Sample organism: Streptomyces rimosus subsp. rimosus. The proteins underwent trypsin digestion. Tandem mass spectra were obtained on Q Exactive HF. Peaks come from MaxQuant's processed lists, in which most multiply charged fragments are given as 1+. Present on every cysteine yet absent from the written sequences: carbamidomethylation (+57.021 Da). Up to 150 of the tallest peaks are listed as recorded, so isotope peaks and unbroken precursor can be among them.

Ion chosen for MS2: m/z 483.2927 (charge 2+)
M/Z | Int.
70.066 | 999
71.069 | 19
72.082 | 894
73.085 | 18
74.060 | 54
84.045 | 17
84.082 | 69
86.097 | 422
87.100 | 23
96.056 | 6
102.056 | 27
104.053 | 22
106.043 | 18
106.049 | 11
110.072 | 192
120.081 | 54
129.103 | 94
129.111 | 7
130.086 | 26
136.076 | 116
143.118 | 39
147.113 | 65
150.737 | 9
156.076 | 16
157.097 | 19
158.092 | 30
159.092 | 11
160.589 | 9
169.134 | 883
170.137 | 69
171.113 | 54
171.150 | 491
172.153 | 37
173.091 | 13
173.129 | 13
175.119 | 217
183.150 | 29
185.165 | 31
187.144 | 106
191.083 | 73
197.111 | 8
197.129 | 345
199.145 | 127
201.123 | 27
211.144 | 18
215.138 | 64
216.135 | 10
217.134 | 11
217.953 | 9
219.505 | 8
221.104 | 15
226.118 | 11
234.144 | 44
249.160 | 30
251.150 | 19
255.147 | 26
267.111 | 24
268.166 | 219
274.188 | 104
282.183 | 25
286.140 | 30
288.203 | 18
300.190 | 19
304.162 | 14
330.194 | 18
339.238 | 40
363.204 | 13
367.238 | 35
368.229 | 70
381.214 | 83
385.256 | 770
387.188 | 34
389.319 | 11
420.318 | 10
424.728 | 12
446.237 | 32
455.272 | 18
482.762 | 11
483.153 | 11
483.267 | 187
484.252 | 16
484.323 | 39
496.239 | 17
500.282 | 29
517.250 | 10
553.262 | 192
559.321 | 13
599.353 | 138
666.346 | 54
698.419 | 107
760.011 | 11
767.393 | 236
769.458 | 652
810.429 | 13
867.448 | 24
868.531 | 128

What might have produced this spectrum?
PVAVVDPLR [confident]

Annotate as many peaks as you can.
immonium P 70.066
immonium P isotope 71.069
immonium V 72.082
immonium V isotope 73.085
immonium L/I 86.097
immonium L/I isotope 87.100
VA-CO internal 143.118
y1-NH3 158.092
a2 169.134
a2 isotope 170.137
VA internal 171.113
VV-CO internal 171.150
VV-CO internal isotope 172.153
y1 175.119
PL-CO internal 183.150
b2 197.129
VV internal 199.145
PL internal 211.144
b3 268.166
y2 288.203
a4 339.238
b4 367.238
y3-NH3 368.229
y3 385.256
y4 500.282
y5 599.353
y6 698.419
y7 769.458
y8 868.531

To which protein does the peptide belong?
Phosphoribosylformylglycinamidine synthase subunit PurL (purL, A0ABY3Z3V4), residues 134 to 142.

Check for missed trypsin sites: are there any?
The peptide contains none.

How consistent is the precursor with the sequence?
Calculated m/z 483.2926 implies an error of +0.3 ppm.

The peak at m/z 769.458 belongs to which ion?
The ion observed at m/z 769.458 is y7. It represents the last 7 residues (AVVDPLR), charge 1+.